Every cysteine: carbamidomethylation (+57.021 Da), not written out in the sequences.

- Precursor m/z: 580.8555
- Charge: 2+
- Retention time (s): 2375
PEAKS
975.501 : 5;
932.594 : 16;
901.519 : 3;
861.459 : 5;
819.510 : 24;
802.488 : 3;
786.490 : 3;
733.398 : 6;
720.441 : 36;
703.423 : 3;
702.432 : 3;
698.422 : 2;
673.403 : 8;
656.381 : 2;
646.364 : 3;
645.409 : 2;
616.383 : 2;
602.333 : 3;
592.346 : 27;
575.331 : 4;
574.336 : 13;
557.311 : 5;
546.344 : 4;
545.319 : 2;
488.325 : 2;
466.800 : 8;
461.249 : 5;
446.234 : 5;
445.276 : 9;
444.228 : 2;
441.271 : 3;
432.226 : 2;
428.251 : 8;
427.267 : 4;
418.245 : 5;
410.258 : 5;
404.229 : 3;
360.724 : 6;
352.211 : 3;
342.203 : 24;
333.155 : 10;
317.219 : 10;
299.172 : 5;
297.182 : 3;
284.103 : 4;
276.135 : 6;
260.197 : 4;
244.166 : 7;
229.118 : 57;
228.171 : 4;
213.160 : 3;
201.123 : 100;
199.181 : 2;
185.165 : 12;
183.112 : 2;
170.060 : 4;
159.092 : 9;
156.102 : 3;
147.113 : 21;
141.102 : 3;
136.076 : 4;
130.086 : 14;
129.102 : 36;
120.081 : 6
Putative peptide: DILVKFQGIK
P(correct): 0.99
PTMs: none
Molecular formula: C55H93N13O14
Precursor error: -0.0 ppm
Stretches of unproven order: D1-I2
Fragment annotation: {"120.08": "imm F", "129.10": "y1-H2O", "130.09": "y1-NH3", "147.11": "y1", "185.17": "internal-LV-CO", "201.12": "a2", "213.16": "internal-LV", "228.17": "internal-VK", "229.12": "b2", "260.20": "y2", "276.14": "internal-FQ", "299.17": "internal-QGI", "317.22": "y3", "333.16": "internal-FQG", "342.20": "b3", "352.21": "y6-NH3²⁺", "360.72": "y6²⁺", "404.23": "internal-KFQ", "410.26": "y7²⁺", "427.27": "y4-H2O", "428.25": "y4-NH3", "441.27": "b4", "445.28": "y4", "461.25": "internal-KFQG", "466.80": "y8²⁺", "488.33": "internal-LVKF", "592.35": "y5", "698.42": "b6-H2O", "720.44": "y6", "802.49": "y7-NH3", "819.51": "y7", "901.52": "b8", "932.59": "y8"}

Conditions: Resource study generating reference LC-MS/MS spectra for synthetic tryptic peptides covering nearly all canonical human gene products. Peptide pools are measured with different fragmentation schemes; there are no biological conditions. Recorded for this sample: run type: standard. Which fragmentation method? HCD. Source: synthetic peptides.